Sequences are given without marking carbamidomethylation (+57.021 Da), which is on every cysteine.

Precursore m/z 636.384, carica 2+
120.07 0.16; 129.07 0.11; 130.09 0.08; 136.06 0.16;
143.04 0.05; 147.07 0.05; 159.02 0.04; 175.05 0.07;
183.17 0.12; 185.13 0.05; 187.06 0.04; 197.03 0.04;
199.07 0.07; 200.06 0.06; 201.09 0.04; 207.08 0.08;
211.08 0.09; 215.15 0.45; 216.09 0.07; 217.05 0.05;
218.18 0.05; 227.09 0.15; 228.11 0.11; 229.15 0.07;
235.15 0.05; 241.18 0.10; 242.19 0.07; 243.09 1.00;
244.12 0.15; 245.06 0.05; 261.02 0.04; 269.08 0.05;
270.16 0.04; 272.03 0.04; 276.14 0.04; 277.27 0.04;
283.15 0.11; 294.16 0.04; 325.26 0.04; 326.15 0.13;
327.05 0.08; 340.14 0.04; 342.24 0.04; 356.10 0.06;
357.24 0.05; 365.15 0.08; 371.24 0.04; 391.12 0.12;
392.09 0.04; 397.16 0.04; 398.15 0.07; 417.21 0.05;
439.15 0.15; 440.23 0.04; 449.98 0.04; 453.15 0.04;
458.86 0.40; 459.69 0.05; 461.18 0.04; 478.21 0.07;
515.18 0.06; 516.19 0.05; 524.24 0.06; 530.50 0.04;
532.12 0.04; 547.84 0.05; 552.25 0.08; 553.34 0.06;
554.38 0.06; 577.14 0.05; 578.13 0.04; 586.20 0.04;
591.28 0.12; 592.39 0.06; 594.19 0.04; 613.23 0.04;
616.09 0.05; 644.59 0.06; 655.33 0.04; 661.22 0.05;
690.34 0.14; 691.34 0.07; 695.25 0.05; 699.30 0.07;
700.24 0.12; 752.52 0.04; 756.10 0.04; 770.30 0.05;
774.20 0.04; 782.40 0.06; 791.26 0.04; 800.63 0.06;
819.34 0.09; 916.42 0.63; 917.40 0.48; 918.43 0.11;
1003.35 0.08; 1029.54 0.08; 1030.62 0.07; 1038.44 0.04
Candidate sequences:
1. IEIPEVLLFAK	confident
Modifications: none | Molecular formula: C62H102N12O16 | Explained intensity: 41% | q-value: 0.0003 | Organism: Drosophila melanogaster | Order not fixed by the main ion series: I1-E2, F9-A10
Peak labels: y_1 at 147.07, y_3 at 365.15, y_4 at 478.21, y_5 at 591.28, y_6 at 690.34, y_7 at 819.34, y_8 at 916.42, y_8++ at 458.86, y_9 at 1029.54, b_2 at 243.09, b_3 at 356.10, b_4 at 453.15, y_1-H2O at 129.07, y_4-NH3 at 461.18, a_2 at 215.15, F immonium at 120.07, y_5 isotope at 592.39, y_6 isotope at 691.34, y_9 isotope at 1030.62

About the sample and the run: The study's record names Drosophila melanogaster and Homo sapiens. Sample details: strain: S2. The digesting enzyme was trypsin. Spectrometer: Orbitrap Fusion. Expect fragment mass errors of up to 0.5 m/z.